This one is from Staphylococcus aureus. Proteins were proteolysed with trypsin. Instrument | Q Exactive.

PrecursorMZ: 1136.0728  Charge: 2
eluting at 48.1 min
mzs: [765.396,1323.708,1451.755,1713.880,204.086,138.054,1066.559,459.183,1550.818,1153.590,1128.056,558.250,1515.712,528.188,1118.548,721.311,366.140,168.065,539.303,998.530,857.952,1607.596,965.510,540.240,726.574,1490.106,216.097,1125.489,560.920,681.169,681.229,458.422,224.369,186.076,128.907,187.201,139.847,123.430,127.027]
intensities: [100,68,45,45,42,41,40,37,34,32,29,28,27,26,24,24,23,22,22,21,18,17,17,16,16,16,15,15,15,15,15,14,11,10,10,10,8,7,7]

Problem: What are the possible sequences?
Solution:
* NTNEVYVQGLSTSLPEHVQR (99%)

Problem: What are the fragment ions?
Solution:
y6+	765.396
y12+	1323.708
y13+	1451.755
y15+	1713.880
y9+	1066.559
b4+	459.183
y14+	1550.818
y10+	1153.590
b5+	558.250
b10+	1118.548
b6+	721.311
y4+	539.303
y8+	965.510
b5-H2O+	540.240
b2+	216.097

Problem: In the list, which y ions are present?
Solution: y4, y6, y8, y9, y10, y12, y13, y14 and y15.

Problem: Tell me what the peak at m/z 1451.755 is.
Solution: m/z 1451.755 is labelled y13+, which refers to the last 13 residues (QGLSTSLPEHVQR), charge 1+.

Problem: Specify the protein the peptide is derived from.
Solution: tRNA uridine 5-carboxymethylaminomethyl modification enzyme MnmG (mnmG, P64229), residues 300 to 319.

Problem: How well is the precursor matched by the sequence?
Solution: Compared with the calculated m/z (1136.0718), the error amounts to +0.8 ppm.